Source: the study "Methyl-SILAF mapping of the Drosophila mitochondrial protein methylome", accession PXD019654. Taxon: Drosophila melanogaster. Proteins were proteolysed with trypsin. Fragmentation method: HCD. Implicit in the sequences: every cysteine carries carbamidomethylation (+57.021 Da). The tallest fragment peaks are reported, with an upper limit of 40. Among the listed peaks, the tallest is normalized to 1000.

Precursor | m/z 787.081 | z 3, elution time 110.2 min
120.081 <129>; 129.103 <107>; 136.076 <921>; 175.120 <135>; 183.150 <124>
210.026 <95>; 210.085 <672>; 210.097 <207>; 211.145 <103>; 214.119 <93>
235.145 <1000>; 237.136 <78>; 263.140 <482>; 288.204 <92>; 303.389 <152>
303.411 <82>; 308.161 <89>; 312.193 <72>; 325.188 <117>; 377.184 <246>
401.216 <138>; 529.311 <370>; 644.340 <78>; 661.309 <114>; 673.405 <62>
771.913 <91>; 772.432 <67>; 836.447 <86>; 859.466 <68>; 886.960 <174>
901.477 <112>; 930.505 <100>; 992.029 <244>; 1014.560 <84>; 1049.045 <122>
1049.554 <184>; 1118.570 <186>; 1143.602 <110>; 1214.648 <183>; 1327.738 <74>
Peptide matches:
  YVNPLTENTLAEIEKDKPER	very strong, 99%
Calculated monoisotopic mass: 2358.2067 Da
Matched intensity: 70%
Cleavages seen: 14 of 19
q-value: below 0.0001
From protein: Ferrochelatase, mitochondrial (FeCh, Q9V9S8)
Taxon: Drosophila melanogaster
Order taken from the database: Y1-V2, P4-L5, T6-E7, N8-T9, P18-E19
Fragment matches:
ion	m/z
a2+	235.15
Y immonium	136.08
b2+	263.14
y4+	529.31
b3+	377.18
y17++	992.03
y18++ iso1	1049.55
y10+	1214.65
y15++	886.96
y3+	401.22
y1+	175.12
int. PL-CO	183.15
y18++	1049.05
int. NPL	325.19
y7+	901.48
y9+	1143.60
int. PL	211.15
int. VN	214.12
y13++	771.91
y8+	1014.56
y5+	644.34
y11+	1327.74
int. PLT	312.19
y6+	772.43